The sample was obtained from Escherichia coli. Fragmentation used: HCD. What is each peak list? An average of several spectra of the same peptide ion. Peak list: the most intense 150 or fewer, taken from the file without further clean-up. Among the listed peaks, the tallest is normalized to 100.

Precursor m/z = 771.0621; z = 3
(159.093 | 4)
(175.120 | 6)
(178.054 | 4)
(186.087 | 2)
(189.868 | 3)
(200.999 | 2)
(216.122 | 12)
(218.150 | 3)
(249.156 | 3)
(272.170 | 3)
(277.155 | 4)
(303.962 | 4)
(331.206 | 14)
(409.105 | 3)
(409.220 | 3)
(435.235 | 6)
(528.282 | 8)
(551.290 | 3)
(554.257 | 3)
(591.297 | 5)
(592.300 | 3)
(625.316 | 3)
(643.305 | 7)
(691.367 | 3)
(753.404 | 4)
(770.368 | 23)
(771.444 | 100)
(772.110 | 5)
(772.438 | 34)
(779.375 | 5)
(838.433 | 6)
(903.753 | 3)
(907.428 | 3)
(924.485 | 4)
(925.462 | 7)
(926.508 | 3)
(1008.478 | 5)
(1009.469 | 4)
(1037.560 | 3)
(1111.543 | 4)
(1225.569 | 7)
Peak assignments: y1 = 175.120; y2 = 272.170; y3 = 435.235; y6 = 779.375; y7 = 907.428; y8 = 1008.478; b2 = 277.155; a2 = 249.156; immonium W = 159.093; y8 13C = 1009.469
Peptide: IYVKNGLVTWETQQTDYPR
How sure: good, 90%
Other possibilities: none in contention
Molecular formula: C105H159N27O32
Protein: Respiratory nitrate reductase 1 alpha chain (narG, P09152)
Residues: 62-80
Species: Escherichia coli